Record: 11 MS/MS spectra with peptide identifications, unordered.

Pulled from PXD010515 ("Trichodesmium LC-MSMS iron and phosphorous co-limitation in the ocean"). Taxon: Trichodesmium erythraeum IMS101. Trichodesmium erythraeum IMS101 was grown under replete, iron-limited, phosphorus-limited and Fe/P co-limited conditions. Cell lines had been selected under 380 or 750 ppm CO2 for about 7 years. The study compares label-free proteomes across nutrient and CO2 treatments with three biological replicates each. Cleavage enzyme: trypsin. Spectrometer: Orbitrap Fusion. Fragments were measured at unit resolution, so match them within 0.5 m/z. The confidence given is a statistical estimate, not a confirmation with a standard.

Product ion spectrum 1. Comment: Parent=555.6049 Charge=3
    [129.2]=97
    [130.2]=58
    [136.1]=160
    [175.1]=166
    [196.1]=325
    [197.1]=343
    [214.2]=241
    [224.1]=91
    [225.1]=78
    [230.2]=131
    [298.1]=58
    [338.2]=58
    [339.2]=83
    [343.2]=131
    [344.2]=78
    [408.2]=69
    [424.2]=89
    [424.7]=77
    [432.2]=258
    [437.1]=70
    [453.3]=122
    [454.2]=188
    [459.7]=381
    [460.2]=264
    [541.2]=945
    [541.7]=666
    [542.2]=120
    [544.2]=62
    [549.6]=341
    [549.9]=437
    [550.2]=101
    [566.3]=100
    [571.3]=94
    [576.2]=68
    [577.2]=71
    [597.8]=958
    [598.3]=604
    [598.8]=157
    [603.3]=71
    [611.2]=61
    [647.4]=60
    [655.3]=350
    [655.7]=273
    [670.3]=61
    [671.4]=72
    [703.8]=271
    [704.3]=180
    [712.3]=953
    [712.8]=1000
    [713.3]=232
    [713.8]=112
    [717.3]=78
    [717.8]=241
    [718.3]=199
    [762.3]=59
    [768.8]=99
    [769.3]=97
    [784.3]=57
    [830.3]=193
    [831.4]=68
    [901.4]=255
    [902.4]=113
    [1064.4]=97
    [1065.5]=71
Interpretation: QINDLYAC[Carbamidomethyl]VRPC[Carbamidomethyl]R
ID confidence: 99%
Matched peaks:
712.8 y11^2
597.8 y9^2
541.2 y8^2
549.9 p-18^3
459.7 y7^2
655.3 y10^2
432.2 y3
901.4 y7-17
214.2 a2
830.3 y6-17
454.2 b4-17
175.1 y1
136.1 Y immonium
453.3 b4-18
902.4 y7-17 M+1
566.3 b5-18
768.8 y12^2
571.3 y4-17
224.1 b2-18
424.2 y6^2
339.2 b3-17
831.4 y6-17 M+1
670.3 y5-17
338.2 b3-18

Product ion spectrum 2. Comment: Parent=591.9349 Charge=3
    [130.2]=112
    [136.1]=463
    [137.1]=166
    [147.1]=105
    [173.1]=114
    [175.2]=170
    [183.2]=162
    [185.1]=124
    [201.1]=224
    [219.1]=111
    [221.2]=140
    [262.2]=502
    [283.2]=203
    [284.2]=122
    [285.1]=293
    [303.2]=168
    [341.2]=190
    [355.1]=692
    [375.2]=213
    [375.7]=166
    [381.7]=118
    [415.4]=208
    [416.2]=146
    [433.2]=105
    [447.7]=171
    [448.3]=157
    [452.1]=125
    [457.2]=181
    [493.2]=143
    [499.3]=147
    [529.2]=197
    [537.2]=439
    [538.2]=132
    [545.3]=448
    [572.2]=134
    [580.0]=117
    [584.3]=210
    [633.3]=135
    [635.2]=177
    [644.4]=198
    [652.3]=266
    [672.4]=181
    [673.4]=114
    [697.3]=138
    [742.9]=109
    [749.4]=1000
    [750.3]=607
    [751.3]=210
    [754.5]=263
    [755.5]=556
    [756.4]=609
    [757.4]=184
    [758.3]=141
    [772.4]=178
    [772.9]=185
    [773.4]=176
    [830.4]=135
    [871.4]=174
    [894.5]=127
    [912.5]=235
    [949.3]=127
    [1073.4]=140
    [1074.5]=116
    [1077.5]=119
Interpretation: M[Oxidation]AVEHLQSLPDC[Carbamidomethyl]DSR
ID confidence: 99%
Matched peaks:
749.4 y6
750.3 y6 M+1
262.2 y2
537.2 y4
652.3 y5
912.5 b8
201.1 b2-18
375.2 y6^2
584.3 b5
635.2 y5-17
447.7 b8-18^2
175.2 y1
697.3 b6
538.2 y4 M+1
894.5 b8-18
949.3 y8
1077.5 y9
219.1 b2

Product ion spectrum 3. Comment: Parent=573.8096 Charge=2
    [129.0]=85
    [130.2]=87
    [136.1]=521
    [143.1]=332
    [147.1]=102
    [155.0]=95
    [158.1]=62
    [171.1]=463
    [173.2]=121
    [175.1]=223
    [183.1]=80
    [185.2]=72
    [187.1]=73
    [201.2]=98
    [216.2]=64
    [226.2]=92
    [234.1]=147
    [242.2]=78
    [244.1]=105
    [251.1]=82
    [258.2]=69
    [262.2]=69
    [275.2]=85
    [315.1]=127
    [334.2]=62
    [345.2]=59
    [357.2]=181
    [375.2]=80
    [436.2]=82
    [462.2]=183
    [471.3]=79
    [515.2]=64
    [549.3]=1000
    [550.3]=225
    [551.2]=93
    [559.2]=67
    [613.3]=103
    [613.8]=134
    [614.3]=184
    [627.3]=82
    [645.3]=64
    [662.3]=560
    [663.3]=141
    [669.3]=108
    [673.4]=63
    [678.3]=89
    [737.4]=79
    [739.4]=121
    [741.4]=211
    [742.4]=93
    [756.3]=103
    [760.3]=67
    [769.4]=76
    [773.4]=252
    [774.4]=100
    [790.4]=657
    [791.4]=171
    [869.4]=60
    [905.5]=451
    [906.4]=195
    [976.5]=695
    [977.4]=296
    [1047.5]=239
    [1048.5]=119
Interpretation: VAADQLSSLSR
ID confidence: 99%
Matched peaks:
549.3 y5
976.5 y9
790.4 y7
662.3 y6
171.1 b2
905.5 y8
143.1 a2
977.4 y9 M+1
773.4 y7-17
1047.5 y10
550.3 y5 M+1
175.1 y1
906.4 y8 M+1
462.2 y4
357.2 b4
791.4 y7 M+1
663.3 y6 M+1
1048.5 y10 M+1
244.1 y2-18
774.4 y7-17 M+1
275.2 y5^2
375.2 y3
242.2 b3
262.2 y2
645.3 y6-17
158.1 y1-17

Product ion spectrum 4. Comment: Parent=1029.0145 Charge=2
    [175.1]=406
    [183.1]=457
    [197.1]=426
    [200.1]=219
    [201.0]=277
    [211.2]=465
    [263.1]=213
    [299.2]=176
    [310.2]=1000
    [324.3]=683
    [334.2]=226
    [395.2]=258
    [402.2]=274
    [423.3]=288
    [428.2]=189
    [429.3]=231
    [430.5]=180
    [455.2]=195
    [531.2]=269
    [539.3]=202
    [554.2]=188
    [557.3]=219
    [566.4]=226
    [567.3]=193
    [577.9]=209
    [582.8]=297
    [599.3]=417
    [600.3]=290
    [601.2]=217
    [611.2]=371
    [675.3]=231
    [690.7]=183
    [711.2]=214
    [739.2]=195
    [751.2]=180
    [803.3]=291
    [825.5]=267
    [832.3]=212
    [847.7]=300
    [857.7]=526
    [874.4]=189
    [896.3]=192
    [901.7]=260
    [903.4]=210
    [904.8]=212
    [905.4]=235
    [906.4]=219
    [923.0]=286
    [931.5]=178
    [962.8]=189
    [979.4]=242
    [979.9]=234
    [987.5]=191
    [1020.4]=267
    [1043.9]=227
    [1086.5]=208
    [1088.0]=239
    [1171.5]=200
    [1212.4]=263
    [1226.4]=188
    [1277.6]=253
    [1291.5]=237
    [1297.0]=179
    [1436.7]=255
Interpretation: VPILLDSNGKDFFGEDYK
ID confidence: 90%
Matched peaks:
310.2 y2 or b3
197.1 b2
611.2 y5
423.3 b4
1020.4 y8
395.2 a4
979.4 y17^2
905.4 y7
874.4 y15^2 or b16^2
554.2 y4

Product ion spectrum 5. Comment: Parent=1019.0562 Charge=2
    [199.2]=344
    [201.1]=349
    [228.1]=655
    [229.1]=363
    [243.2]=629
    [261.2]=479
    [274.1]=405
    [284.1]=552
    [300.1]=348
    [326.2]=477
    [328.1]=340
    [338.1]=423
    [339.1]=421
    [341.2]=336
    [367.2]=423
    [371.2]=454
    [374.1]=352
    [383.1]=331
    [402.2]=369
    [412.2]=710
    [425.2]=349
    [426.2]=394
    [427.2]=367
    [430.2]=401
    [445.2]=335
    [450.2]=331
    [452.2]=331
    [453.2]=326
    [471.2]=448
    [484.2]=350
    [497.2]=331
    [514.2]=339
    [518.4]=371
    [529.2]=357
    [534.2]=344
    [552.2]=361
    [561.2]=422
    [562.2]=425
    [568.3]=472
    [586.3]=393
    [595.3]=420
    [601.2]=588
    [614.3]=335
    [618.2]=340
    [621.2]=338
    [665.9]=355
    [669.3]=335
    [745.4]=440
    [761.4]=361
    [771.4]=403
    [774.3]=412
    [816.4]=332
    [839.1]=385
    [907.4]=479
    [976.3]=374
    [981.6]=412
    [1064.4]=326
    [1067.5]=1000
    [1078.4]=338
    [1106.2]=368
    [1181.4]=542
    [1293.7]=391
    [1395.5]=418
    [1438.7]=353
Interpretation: EILSSLTLIC[Carbamidomethyl]YLNGSVVR
ID confidence: 90%
Matched peaks:
1067.5 y9
243.2 b2
907.4 y8
338.1 b3-18
274.1 y2
1293.7 y11
425.2 b4-18
534.2 y9^2
328.1 a3

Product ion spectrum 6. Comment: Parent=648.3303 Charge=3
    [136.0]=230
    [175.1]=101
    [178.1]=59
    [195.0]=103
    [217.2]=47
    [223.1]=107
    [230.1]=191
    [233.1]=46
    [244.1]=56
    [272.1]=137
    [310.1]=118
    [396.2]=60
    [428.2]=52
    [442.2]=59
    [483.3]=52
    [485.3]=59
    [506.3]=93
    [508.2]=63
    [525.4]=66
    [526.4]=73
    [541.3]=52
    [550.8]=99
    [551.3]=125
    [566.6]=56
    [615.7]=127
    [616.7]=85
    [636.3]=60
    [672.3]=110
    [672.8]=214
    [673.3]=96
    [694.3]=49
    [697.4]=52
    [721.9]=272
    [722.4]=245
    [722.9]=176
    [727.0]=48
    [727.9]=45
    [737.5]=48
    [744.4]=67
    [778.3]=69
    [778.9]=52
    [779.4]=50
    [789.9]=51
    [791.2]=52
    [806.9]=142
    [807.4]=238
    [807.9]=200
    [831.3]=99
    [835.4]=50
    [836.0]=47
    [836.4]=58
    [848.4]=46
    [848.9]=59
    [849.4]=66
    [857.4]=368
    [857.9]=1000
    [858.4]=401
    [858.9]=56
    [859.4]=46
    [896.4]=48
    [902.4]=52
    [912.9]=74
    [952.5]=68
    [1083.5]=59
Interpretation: TQTGLVNEMSQTQPRPR
ID confidence: 99%
Matched peaks:
857.9 y15^2
721.9 y12^2
807.4 y14^2
672.8 y11^2
230.1 b2
272.1 y2
615.7 y10^2
175.1 y1
550.8 y9^2
778.3 y13^2
525.4 y4
485.3 y8^2
836.4 b15^2
483.3 b5-18
697.4 b7-17
428.2 y3
737.5 y6-17

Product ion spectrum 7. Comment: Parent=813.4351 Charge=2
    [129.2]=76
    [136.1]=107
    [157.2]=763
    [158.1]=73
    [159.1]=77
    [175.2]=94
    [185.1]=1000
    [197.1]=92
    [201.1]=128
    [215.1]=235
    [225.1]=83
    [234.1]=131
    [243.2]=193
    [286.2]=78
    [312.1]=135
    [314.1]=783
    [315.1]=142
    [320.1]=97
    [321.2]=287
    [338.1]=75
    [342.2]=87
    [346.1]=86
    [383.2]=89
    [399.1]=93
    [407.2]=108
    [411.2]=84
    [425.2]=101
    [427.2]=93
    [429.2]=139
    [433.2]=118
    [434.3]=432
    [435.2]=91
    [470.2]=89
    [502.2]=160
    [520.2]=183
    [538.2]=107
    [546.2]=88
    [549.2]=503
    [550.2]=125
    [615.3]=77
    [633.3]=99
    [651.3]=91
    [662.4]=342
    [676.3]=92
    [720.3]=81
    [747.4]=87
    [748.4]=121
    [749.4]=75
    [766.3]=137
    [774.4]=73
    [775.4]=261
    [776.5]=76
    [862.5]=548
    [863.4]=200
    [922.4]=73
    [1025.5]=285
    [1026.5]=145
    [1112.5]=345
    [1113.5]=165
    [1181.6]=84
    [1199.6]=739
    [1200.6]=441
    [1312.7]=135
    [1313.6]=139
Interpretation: ALEISSYSLIDLSSK
ID confidence: 99%
Matched peaks:
185.1 b2
314.1 b3
157.2 a2
1199.6 y11
862.5 y8
549.2 y5
1200.6 y11 M+1
434.3 y4
1112.5 y10
662.4 y6
321.2 y3
1025.5 y9
775.4 y7
863.4 y8 M+1
1113.5 y10 M+1
1026.5 y9 M+1
1313.6 y12 M+1
1312.7 y12
234.1 y2
550.2 y5 M+1
136.1 Y immonium
427.2 b4
399.1 a4
435.2 y4 M+1
1181.6 y11-18
286.2 a3
129.2 y1-18
776.5 y7 M+1

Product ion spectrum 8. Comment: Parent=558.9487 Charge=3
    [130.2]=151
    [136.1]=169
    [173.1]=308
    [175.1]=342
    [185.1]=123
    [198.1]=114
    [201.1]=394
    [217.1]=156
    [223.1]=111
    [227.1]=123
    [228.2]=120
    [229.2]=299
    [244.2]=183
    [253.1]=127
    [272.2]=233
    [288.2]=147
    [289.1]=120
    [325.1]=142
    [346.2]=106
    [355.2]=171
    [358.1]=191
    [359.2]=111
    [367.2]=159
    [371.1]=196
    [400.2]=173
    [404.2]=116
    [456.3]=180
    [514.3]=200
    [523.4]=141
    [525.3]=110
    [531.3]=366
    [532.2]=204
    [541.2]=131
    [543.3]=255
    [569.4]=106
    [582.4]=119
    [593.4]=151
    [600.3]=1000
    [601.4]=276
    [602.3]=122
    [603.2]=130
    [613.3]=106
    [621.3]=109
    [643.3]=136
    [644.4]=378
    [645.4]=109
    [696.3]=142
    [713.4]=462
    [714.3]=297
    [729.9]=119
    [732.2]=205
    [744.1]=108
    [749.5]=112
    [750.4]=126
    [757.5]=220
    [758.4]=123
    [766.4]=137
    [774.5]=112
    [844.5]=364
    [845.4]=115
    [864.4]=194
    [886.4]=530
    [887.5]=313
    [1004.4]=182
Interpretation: SIAC[Carbamidomethyl]GADGVMIGSPIAR
ID confidence: 99%
Matched peaks:
600.3 y6
713.4 y7
201.1 b2
844.5 y8
175.1 y1
173.1 a2
601.4 y6 M+1
543.3 y5
272.2 b3
732.2 b8
244.2 a3
456.3 y4
367.2 b8^2
696.3 y7-17
404.2 a4
845.4 y8 M+1
359.2 y3
525.3 y5-18

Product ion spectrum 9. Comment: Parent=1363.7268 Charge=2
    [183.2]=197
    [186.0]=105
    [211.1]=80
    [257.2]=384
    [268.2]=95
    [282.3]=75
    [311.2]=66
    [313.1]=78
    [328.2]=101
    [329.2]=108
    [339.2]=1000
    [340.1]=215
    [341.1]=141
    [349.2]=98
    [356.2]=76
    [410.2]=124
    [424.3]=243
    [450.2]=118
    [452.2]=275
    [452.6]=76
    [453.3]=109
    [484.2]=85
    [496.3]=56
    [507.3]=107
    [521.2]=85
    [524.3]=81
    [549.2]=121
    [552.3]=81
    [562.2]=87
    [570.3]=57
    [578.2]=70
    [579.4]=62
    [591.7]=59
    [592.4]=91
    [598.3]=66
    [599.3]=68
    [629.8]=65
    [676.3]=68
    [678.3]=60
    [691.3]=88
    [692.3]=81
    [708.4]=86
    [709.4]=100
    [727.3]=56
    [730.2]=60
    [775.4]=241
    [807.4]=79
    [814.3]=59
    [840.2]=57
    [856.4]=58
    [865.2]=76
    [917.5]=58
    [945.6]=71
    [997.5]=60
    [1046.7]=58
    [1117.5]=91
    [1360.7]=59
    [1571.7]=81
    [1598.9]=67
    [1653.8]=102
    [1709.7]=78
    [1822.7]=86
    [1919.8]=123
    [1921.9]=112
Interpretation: ANAVPIQIPIGSENEFTGIVDLVAMK
ID confidence: 90%
Matched peaks:
339.2 b4-17
257.2 b3
775.4 y7
549.2 b6-17
453.3 b5
186.0 b2
328.2 a4
349.2 y3
807.4 b8
1709.7 y16
356.2 b4
945.6 y9

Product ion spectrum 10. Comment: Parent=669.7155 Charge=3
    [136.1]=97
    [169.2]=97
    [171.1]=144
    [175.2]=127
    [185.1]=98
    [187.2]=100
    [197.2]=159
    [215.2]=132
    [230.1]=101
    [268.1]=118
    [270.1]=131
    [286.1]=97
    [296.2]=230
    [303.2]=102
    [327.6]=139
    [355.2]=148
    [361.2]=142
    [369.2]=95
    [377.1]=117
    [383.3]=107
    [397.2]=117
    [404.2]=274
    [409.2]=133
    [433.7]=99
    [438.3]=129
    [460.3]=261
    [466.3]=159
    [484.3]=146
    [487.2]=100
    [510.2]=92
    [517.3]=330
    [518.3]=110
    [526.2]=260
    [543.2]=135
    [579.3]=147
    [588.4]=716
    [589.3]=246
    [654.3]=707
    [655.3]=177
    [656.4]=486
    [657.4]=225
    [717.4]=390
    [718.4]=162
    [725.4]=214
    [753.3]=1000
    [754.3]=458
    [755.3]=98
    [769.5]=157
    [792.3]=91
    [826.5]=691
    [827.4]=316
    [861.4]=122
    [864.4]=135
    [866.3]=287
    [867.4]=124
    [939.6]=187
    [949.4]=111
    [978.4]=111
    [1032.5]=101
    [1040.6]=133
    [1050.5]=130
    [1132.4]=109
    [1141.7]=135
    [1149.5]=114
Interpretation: HQMEQVITTLGLPVVLTK
ID confidence: 99%
Matched peaks:
753.3 b6
654.3 b5
826.5 y8
656.4 y6
754.3 b6 M+1
827.4 y8 M+1
866.3 b7
460.3 y4
526.2 b4
657.4 y6 M+1
725.4 a6 or b13^2
939.6 y9
655.3 b5 M+1
769.5 y7
484.3 b8^2
361.2 y3
327.6 b5^2
1141.7 y11
1040.6 y10
1050.5 b9-18
867.4 b7 M+1
397.2 b3
377.1 b6^2
949.4 b8-18
230.1 y2-18
433.7 b7^2
369.2 a3

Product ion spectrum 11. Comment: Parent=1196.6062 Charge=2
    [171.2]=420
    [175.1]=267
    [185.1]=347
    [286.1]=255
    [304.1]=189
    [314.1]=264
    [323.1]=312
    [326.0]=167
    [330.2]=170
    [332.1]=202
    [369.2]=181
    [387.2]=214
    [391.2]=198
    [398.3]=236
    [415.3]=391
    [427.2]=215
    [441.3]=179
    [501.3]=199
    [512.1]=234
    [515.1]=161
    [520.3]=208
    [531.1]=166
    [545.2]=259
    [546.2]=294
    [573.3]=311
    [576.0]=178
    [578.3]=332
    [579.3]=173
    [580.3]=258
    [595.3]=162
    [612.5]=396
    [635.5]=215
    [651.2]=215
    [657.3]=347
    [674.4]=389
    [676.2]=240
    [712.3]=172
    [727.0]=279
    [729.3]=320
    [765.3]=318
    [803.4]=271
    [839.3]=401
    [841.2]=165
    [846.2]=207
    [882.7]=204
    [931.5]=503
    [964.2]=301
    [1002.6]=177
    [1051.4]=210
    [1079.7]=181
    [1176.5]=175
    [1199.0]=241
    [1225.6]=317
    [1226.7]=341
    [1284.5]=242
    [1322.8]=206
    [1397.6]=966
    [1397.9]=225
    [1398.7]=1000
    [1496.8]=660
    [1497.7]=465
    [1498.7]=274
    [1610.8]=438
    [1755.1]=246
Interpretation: TTTFTSGSLVGDFFQETLALTR
ID confidence: 90%
Matched peaks:
1397.6 y12
1496.8 y13
931.5 y8
1497.7 y13 M+1
674.4 y6
185.1 b2-18
765.3 b8-18
1225.6 y10
573.3 y5
803.4 y7
175.1 y1 or a2
286.1 b3-18
304.1 b3